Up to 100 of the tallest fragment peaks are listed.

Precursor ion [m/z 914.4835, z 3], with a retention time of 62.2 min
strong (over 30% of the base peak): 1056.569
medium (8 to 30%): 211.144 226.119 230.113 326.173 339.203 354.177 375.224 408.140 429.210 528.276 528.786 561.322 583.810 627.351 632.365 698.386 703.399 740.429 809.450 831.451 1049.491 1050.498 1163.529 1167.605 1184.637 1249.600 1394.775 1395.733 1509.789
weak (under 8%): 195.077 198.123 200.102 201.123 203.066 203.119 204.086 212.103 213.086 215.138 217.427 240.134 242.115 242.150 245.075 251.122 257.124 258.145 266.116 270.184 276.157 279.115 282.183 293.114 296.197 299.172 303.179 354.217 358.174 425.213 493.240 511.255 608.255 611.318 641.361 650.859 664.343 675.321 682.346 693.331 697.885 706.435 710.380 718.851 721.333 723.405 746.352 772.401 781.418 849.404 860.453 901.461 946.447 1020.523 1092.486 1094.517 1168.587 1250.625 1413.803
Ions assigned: int QP-CO at 198.123, int QA at 200.102, int IS at 201.123, int PI at 211.144, b2-H2O at 212.103, b2-NH3 at 213.086, int QP at 226.119, b2 at 230.113, int IQ at 242.150, int ED at 245.075, int QQ at 257.124, y2-H2O at 258.145, y2 at 276.157, int YE at 293.114, int QAV at 299.172, int DPI at 326.173, int PIQ at 339.203, int QPQ at 354.177, b3 at 358.174, y3 at 375.224, int YED at 408.140, int PQQA at 425.213, b4 at 429.210, b5-NH3 at 511.255, b5 at 528.276, y10++ at 528.786, y5 at 561.322, y11-H2O++ at 583.810, b6 at 627.351, y6 at 632.365, y13++ at 697.885, y13++ M+1 at 698.386, y7 at 703.399, b7-NH3 at 723.405, b7 at 740.429, b8-H2O at 809.450, y8 at 831.451, y16++ at 901.461, y10 at 1056.569, y11-NH3 at 1167.605, y11 at 1184.637, y13 at 1394.775, y14 at 1509.789
Leading candidate: TQQAVVISLYEDPIQPQQAASVVEK
Confidence in the match: almost certain, 99%
Calculated mass: 2740.4283 Da; Explained intensity: 68%; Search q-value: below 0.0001; Taxon: Diaphorina citri; Measured neutral mass: 2740.429 Da

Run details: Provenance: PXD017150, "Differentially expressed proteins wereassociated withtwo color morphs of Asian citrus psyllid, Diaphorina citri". Sample origin: Diaphorina citri. The study compares protein profiles of blue and non-blue (gray and yellow) color morphs of the Asian citrus psyllid, which differ in flight capacity and in how efficiently they transmit the Huanglongbing-associated bacterium. It also asks how infection with that bacterium changes the abundance of immunity-related proteins in each morph. Enzyme used for proteolysis: trypsin. Spectra were acquired on Q Exactive.